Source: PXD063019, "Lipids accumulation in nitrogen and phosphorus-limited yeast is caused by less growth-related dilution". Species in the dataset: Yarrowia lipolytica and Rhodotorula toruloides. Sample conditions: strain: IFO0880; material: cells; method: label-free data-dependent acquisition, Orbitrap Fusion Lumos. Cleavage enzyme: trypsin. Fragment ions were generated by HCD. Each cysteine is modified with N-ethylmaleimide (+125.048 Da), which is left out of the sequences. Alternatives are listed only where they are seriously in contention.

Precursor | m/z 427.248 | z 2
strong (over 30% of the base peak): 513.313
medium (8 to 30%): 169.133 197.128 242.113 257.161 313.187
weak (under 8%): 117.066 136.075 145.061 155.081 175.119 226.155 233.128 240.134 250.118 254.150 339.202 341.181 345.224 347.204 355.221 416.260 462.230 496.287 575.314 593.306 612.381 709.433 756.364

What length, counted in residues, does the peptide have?
Number of residues: 9.

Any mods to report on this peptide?
Nope.

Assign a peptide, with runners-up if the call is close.
SGPVPAAVR
Probability correct: 0.99

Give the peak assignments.
117.066: a2
145.061: b2
155.081: int. GP
169.133: int. PV-CO
175.119: y1
197.128: int. PV
240.134: int. PAA
242.113: b3
254.150: int. GPV
257.161: y5++
313.187: a4
339.202: int. VPAA
341.181: b4
345.224: y3
355.221: y7++
416.260: y4
496.287: y5-NH3
513.313: y5
612.381: y6
709.433: y7

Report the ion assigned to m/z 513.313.
The signal at m/z 513.313 corresponds to y5, namely the last 5 residues (PAAVR), charge 1+.

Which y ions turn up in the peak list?
y1, y3, y4, y5, y6 and y7.

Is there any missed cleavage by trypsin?
There are none.

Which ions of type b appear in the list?
b2, b3 and b4.